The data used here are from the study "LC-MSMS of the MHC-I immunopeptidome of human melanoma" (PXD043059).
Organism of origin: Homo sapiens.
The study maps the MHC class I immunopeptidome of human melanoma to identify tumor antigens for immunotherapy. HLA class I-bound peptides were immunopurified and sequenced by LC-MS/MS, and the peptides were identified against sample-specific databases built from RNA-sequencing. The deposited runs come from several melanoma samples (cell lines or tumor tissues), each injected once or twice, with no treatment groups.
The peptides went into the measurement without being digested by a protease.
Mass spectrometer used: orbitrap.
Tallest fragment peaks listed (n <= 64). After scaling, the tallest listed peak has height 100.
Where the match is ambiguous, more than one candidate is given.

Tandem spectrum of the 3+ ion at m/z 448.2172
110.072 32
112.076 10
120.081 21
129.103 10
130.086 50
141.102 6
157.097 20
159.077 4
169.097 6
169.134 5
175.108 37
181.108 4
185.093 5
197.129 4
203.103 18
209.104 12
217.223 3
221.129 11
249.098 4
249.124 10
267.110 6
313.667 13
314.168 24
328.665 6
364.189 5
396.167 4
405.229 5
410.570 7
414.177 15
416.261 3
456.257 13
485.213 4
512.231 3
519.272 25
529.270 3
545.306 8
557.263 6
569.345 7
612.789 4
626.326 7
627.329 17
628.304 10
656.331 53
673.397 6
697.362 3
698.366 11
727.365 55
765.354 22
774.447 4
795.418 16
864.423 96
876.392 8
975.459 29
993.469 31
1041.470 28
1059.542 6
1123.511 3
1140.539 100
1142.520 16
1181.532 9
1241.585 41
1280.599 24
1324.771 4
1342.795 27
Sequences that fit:
#1 TTFEHAHNMRV (0.99)
Modifications: none
Molecular formula: C57H87N19O17S
Monoisotopic mass: 1341.6248 Da
Matched intensity: 60%
Protein match: Elongation factor 2 (EEF2, P13639)
Order not shown by the fragments: M9-V11
Identified fragments:
- y9+, 1140.539
- y7+, 864.423
- y6+, 727.365
- y5+, 656.331
- y10+, 1241.585
- a2+, 175.108
- immonium H, 110.072
- y8+, 993.469
- y8-H2O+, 975.459
- y4+, 519.272
- immonium F, 120.081
- b2+, 203.103
- internal FEH, 414.177
- internal HA, 209.104
- internal TF-CO, 221.129
- internal TF, 249.124
- internal EH, 267.110
- y5++, 328.665
- y6++, 364.189
- b2-H2O+, 185.093
- y3+, 405.229
- internal FEHA, 485.213
- internal EH-H2O, 249.098
- internal HA-CO, 181.108
- y10-NH3++, 612.789
- internal FEH-H2O, 396.167
- y9-NH3+, 1123.511